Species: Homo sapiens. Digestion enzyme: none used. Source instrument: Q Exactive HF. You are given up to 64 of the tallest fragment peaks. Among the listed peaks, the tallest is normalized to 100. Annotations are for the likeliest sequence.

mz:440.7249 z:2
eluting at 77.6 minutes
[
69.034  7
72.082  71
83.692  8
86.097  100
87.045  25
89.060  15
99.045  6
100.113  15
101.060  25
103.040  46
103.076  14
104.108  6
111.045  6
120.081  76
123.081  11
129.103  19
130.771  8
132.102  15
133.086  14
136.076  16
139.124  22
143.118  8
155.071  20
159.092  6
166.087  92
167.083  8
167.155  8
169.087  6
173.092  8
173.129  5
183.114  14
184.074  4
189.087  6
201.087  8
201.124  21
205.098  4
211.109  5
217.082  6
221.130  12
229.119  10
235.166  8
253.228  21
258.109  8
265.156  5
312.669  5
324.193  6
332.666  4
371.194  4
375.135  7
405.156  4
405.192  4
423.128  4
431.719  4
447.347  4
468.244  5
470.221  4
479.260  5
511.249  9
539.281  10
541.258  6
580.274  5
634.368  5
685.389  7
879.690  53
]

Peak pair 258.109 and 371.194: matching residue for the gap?
The two peaks differ by 113.085; this matches leucine or isoleucine (L/I), residue mass 113.084.

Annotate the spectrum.
166.09 y1, 265.16 y2, 201.09 b2, 258.11 b3, 371.19 b4, 173.09 a2, 431.72 parent-H2O^2+, 72.08 Imm-V, 86.10 Imm-L/I, 120.08 Imm-F

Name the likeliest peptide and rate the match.
  AEGIGSTVF (confidence 0.95)